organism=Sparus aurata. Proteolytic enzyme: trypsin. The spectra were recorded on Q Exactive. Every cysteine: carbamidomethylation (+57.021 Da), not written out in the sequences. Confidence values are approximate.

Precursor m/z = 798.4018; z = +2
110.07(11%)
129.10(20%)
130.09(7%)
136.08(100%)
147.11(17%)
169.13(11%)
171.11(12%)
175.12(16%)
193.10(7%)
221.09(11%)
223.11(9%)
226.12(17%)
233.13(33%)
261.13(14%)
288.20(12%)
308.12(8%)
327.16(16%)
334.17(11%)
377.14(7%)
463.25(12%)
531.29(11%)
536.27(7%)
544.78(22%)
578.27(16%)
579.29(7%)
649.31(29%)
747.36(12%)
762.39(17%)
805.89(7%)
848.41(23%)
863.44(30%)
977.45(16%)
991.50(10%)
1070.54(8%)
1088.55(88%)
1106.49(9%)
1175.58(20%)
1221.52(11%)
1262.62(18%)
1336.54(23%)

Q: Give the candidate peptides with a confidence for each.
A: {"IGYSSPQTLADQSTK": "99%"}

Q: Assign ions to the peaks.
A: [(129.10, "y1-H2O"), (130.09, "y1-NH3"), (136.08, "immonium Y"), (147.11, "y1"), (171.11, "b2"), (193.10, "GY-CO internal"), (221.09, "GY internal"), (226.12, "PQ internal"), (308.12, "GYS internal"), (327.16, "PQT internal"), (334.17, "b3"), (463.25, "y4"), (536.27, "y10-NH3 2+"), (544.78, "y10 2+"), (578.27, "y5"), (579.29, "y11-H2O 2+"), (649.31, "y6"), (762.39, "y7"), (863.44, "y8"), (991.50, "y9"), (1070.54, "y10-H2O"), (1088.55, "y10"), (1175.58, "y11"), (1262.62, "y12")]
Probably co-isolated: M[+15.9949]LDDEETTDNELR (2+), giving y1 175.12, b2 261.13, y2 288.20, y4 531.29, y6 747.36, y7 848.41, y8 977.45, y9 1106.49, y10 1221.52, y11 1336.54